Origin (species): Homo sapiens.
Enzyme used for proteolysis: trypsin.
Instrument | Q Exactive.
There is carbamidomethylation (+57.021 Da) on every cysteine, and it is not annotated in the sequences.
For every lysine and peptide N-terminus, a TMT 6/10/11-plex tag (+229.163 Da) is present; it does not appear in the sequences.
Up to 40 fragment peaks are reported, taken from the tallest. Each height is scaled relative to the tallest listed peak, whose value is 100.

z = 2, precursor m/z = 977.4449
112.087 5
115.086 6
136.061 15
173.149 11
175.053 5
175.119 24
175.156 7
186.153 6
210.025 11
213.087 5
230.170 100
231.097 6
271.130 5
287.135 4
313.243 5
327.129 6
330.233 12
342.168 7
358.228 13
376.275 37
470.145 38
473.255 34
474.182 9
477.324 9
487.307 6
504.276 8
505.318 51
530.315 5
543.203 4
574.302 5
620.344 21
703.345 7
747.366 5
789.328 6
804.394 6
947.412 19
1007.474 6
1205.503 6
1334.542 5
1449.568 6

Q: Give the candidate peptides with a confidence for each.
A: QDTEEDEEEDEK
Confidence: confident
Competing matches: none found

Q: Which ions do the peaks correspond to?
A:
213.087	TE-H2O internal
230.170	whole tag
231.097	TE internal
330.233	a1+
358.228	b1+
376.275	y1+
473.255	b2+
487.307	y2-H2O+
505.318	y2+
574.302	b3+
620.344	y3+
703.345	b4+
947.412	b6+
1007.474	y6+
1205.503	b8+
1334.542	b9+
1449.568	b10+

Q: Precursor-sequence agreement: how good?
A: That is an error of +0.6 ppm, since the calculated m/z is 977.4443.